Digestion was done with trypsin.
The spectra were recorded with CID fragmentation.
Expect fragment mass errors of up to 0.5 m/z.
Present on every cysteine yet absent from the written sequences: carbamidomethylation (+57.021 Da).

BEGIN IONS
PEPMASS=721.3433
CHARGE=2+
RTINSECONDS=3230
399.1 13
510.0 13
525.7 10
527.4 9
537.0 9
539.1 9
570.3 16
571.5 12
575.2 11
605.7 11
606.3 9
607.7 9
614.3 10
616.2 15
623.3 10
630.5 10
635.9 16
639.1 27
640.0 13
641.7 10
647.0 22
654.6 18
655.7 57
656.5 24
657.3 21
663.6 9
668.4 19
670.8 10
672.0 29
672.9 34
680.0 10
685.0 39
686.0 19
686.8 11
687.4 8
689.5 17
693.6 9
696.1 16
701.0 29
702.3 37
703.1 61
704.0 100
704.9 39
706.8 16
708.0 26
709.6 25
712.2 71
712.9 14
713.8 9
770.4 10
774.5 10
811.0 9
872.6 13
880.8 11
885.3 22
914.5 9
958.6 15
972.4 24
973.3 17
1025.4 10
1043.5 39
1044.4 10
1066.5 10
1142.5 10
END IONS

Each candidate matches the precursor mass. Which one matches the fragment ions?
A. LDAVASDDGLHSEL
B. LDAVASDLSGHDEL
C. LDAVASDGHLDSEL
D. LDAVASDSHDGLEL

The answer is B.

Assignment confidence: 99%
Ions assigned:
y5 570.3
y6 657.3
y7 770.4
y8 885.3
y9 972.4
y10 1043.5
y11 1142.5
b4 399.1
b11 1066.5
b13++ or y13-H2O++ 655.7
precursor-H2O++ 712.2
y9 isotope 973.3
y10 isotope 1044.4